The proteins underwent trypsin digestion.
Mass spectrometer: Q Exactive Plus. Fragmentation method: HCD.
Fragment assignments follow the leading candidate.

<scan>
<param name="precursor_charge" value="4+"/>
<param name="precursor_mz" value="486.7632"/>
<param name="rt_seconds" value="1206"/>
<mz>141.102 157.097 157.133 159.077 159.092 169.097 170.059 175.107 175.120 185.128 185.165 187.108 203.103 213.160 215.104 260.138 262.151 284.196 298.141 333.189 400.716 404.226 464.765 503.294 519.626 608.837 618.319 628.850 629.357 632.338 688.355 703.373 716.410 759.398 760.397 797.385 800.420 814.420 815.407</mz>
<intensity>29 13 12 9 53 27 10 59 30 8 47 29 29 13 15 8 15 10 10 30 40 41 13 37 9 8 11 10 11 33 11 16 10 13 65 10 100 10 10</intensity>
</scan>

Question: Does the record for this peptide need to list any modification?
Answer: Modifications to report: none.

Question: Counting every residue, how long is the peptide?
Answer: Peptide length = 19 residues.

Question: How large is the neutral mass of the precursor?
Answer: 1943.024 Da, from (m/z − 1.00728) × 4.

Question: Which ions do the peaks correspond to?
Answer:
175.120: y1
333.189: y3
404.226: y4
503.294: y5
632.338: y6
703.373: y7
800.420: y8
400.716: y8^2
464.765: y9^2
628.850: y13^2
203.103: b2
175.107: a2
141.102: internal PA-28
157.133: internal AI-28
159.077: internal SA
169.097: internal PA
185.128: internal AI
298.141: internal PAE
159.092: Imm-W
629.357: y13^2 iso1

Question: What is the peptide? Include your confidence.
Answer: TTWGNKGSAIKPAEVASAR (99%)